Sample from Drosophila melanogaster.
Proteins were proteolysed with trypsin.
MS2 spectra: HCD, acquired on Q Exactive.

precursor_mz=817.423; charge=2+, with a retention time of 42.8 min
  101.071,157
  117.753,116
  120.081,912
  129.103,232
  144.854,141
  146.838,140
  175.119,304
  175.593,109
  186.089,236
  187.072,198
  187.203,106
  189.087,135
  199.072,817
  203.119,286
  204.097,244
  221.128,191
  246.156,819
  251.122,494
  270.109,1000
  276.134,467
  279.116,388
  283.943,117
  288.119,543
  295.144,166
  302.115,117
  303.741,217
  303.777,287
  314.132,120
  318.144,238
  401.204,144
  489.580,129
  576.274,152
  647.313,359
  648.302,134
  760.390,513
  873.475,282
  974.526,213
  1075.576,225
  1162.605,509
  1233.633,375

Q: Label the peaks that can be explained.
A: {"270.109": "b3-H2O+", "246.156": "y2+", "199.072": "b2-H2O+", "288.119": "b3+", "760.390": "y7+", "1162.605": "y11+", "1233.633": "y12+", "647.313": "y6+", "175.119": "y1+", "873.475": "y8+", "1075.576": "y10+", "974.526": "y9+", "187.072": "DA internal", "101.071": "Q immonium", "576.274": "y5+", "401.204": "b4+", "189.087": "a2+"}

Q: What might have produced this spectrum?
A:
1. DTALASTTLIASQDAR: 99%